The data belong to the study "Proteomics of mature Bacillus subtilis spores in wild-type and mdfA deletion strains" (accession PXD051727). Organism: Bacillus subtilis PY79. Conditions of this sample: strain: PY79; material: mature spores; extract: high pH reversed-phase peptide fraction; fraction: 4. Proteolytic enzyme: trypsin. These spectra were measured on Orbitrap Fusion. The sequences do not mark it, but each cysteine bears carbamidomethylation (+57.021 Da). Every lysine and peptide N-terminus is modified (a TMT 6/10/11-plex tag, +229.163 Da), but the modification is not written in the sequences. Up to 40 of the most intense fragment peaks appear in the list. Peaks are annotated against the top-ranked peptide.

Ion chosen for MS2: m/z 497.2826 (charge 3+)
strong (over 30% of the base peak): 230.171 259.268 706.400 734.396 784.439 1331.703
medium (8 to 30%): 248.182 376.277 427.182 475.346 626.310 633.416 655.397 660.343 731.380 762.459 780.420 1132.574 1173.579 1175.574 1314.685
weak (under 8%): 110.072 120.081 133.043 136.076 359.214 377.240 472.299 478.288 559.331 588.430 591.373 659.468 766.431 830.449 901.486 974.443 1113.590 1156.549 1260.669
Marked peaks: 784.44 (y5), 230.17 (cleaved tag), 706.40 (b4), 376.28 (y1), 633.42 (y4), 377.24 (b1), 478.29 (b2), 766.43 (y5-H2O), 1113.59 (y8), 120.08 (F immonium), 591.37 (b3)
Call: FTLDEGLSK, carrying a sodium ion in place of a proton (+21.982 Da) at an undetermined site [fairly confident, 90%]
Protein match: Valine--tRNA ligase (valS, Q05873)
Organism: Bacillus subtilis
Observed mass: 1488.826 Da